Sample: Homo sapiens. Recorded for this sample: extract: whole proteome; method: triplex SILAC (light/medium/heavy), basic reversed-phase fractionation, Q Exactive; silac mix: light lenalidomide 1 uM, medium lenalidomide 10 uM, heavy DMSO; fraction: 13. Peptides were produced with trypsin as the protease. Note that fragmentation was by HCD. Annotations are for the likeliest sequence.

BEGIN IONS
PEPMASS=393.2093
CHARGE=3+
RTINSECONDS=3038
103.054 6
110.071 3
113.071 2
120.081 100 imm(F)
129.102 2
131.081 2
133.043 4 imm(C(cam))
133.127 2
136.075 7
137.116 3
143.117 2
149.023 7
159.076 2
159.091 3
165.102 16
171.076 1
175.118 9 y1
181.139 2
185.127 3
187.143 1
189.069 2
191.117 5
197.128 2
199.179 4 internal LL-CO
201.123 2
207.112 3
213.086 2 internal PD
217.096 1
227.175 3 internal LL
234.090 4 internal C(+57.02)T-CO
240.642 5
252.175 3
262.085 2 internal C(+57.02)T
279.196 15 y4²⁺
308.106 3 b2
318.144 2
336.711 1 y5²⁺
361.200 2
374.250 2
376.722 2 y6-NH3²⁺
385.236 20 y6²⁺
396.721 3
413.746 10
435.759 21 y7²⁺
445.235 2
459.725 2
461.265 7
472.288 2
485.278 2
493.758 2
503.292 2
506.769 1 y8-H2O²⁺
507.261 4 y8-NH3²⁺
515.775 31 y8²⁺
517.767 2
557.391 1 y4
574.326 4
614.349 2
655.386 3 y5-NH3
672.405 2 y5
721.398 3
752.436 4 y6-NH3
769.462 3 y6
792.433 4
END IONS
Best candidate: FC(+57.02)TPDLLRR (99%)
Monoisotopic mass: 1176.6074 Da | Mass error: -1.1 ppm | Matched intensity: 63% | From protein: Cilia- and flagella-associated protein 418 (CFAP418, Q96NL8) | Protein's organism: Homo sapiens | Order taken from the database: L6-R8